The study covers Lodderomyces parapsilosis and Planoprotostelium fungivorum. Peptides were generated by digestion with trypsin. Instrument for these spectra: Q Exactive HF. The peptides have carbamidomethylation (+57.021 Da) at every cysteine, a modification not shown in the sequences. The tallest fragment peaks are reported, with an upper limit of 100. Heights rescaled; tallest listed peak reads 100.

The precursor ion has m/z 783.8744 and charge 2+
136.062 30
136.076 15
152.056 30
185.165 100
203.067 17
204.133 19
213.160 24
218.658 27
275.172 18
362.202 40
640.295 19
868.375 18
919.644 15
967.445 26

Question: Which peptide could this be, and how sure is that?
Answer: VLSDGQVNNYDSAGK
Estimated probability: 99%

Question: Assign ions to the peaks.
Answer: {"136.08": "immonium Y", "185.17": "a2", "203.07": "internal SD", "204.13": "y2", "213.16": "b2", "275.17": "y3", "362.20": "y4", "640.30": "y6", "868.38": "y8", "967.45": "y9"}

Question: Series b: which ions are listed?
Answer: b2.

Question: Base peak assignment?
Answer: The annotation at m/z 185.165 is a2, which stands for the first 2 residues (VL), charge 1+, minus CO.

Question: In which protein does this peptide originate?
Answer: Bulb-type lectin domain-containing protein (PROFUN_06648, A0A2P6MSX9, Planoprotostelium fungivorum), residues 951 to 965.